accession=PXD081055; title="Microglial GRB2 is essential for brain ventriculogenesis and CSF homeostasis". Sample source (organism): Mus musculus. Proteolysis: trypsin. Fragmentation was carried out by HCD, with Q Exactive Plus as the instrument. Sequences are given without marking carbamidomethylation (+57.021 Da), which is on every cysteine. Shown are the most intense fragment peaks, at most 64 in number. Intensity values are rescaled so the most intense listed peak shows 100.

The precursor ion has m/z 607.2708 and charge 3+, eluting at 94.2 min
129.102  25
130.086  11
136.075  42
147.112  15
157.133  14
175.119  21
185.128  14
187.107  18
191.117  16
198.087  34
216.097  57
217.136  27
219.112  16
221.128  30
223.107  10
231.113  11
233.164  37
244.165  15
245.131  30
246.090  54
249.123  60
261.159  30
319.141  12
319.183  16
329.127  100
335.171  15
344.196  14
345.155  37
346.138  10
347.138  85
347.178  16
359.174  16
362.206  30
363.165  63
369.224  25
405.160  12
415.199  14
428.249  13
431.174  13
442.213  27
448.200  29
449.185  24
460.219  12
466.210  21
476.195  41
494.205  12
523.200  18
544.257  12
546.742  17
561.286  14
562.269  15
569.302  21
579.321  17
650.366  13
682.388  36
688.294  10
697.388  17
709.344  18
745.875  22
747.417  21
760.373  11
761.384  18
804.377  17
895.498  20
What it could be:
* LAEMPADSGYPAYLGAR + a calcium ion in place of two protons (+37.947 Da) (site open)	0.40
Neutral mass: 1818.791 Da
Interpreted peaks: 175.119 [y1]; 579.321 [y5]; 650.366 [y6]; 747.417 [y7]; 688.294 [y13++]; 185.128 [b2]; 157.133 [a2]; 136.075 [Imm-Y]